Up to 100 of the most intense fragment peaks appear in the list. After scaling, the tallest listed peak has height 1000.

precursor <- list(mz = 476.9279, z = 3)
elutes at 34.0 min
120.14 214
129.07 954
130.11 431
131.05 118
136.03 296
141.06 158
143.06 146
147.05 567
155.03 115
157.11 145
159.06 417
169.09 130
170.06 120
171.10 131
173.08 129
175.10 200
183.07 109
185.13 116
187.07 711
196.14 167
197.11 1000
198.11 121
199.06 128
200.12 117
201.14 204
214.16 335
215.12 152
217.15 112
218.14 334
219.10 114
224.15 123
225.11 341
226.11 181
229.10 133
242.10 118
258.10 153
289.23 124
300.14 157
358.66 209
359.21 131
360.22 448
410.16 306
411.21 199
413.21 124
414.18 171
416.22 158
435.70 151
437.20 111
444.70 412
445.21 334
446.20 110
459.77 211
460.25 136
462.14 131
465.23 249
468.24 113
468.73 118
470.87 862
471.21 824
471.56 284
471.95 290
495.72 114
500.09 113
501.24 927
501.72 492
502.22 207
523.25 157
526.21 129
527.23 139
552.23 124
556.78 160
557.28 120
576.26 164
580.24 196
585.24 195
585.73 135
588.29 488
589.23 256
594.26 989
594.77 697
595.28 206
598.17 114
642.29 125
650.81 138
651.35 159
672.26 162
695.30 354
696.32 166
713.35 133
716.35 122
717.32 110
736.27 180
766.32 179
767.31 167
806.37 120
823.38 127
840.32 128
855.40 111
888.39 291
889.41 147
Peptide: QLGELGDKIDAAAK [0.99]
Elemental formula: C61H105N17O22
Intensity explained: 37%
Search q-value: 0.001
Order not fixed by the main ion series: G3-E4, I9-D10
Fragment assignments: 147.05: y1; 218.14: y2; 289.23: y3; 360.22: y4; 588.29: y6; 716.35: y7; 358.66: y7(2+); 416.22: y8(2+); 888.39: y9; 444.70: y9(2+); 501.24: y10(2+); 594.26: y12(2+); 650.81: y13(2+); 242.10: b2; 713.35: b7; 129.07: y1-18; 201.14: y2-17; 224.15: b2-18; 225.11: b2-17; 410.16: b4-18; 523.25: b5-18; 580.24: b6-18; 214.16: a2; 470.87: precursor-18(3+); 889.41: y9 13C

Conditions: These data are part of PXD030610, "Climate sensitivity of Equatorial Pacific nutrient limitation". Sample details: organism: marine plankton community; material: filtered near-surface seawater particles. Protein cleavage by trypsin. The instrument was Orbitrap Fusion. MS2 resolution: low (0.5 m/z tolerance).